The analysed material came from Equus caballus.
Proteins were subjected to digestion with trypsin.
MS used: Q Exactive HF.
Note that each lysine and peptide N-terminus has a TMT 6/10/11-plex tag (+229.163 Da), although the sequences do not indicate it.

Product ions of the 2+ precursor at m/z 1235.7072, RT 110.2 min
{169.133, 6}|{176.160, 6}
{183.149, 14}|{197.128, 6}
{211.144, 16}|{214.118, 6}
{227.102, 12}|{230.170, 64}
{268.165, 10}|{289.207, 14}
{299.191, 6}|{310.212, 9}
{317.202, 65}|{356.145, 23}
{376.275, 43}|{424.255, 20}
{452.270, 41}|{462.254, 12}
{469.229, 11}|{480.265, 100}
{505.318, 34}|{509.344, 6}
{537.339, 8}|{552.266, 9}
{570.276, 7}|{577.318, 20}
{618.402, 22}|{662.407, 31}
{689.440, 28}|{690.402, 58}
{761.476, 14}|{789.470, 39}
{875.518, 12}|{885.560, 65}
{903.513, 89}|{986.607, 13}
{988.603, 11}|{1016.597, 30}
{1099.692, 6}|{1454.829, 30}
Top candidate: SYPIVNIPEELTPVAIEK
Est. probability: 0.99
Mods: only the fixed ones | Formula: C109[13C]8H190N22[15N]2O33 | Bonds covered: 14 of 17 | Protein match: Carboxylic ester hydrolase (LOC100051065, A0A3Q2LAR7) | Taxon: Equus caballus | Measured neutral mass: 2469.400 Da
Ions assigned:
169.13: internal PV-CO
183.15: internal PI-CO
197.13: internal PV
211.14: internal PI
214.12: internal VN
227.10: internal PE
230.17: intact tag
268.17: internal PVA
289.21: a1
310.21: internal PIV
317.20: b1
356.15: internal PEE
376.28: y1
424.26: internal PIVN
452.27: a2
462.25: b2-H2O
469.23: internal IPEE
480.27: b2
505.32: y2
537.34: internal PIVNI
570.28: internal PEELT
577.32: b3
618.40: y3
662.41: a4
689.44: y4
690.40: b4
761.48: a5
789.47: b5
875.52: a6
885.56: y6
903.51: b6
986.61: y7
988.60: a7
1016.60: b7
1099.69: y8
1454.83: y11